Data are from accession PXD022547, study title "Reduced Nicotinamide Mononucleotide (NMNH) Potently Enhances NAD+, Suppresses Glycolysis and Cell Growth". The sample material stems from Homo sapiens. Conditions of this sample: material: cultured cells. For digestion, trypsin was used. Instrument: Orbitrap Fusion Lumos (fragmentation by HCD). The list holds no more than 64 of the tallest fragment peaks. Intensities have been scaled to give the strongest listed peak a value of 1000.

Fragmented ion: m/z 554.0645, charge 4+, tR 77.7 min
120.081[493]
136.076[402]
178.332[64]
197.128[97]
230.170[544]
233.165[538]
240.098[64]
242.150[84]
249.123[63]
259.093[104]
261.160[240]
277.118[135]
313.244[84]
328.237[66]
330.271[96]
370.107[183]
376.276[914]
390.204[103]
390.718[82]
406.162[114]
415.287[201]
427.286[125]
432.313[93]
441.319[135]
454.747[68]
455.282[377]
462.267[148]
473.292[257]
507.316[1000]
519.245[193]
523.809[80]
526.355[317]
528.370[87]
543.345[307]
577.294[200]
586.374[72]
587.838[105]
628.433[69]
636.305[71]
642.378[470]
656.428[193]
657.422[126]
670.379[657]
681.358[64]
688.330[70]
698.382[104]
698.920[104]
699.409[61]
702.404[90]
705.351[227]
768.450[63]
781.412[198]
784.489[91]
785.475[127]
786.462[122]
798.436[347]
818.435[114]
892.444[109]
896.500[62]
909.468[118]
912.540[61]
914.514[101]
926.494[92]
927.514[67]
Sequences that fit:
  LFEELGK[+229.1629]QIQQYMK[+229.1629] (almost certain)
PTMs: a TMT 6/10/11-plex tag on K7 and a TMT 6/10/11-plex tag on K14
Formula: C96[13C]8H167N21[15N]2O27S
Error: -1.9 ppm
Share of listed intensity explained: 60%
Bonds covered: 10 of 13
Organism: Homo sapiens
Stretches of unproven order: L1-F2, L5-K7
Explained peaks: 376.276 = y1 | 507.316 = y2 | 670.379 = y3 | 798.436 = y4 | 926.494 = y5 | 261.160 = b2 | 390.204 = b3 | 519.245 = b4 | 523.809 = b7++ | 587.838 = b8++ | 781.412 = y4-NH3 | 909.468 = y5-NH3 | 699.409 = b10-H2O++ | 233.165 = a2 | 242.150 = internal QI | 249.123 = internal FE-CO | 259.093 = internal EE | 277.118 = internal FE | 406.162 = internal FEE | 415.287 = internal GK[+229.1629] | 528.370 = internal LGK[+229.1629] | 543.345 = internal GK[+229.1629]Q | 656.428 = internal LGK[+229.1629]Q | 120.081 = imm(F) | 136.076 = imm(Y) | 230.170 = cleaved tag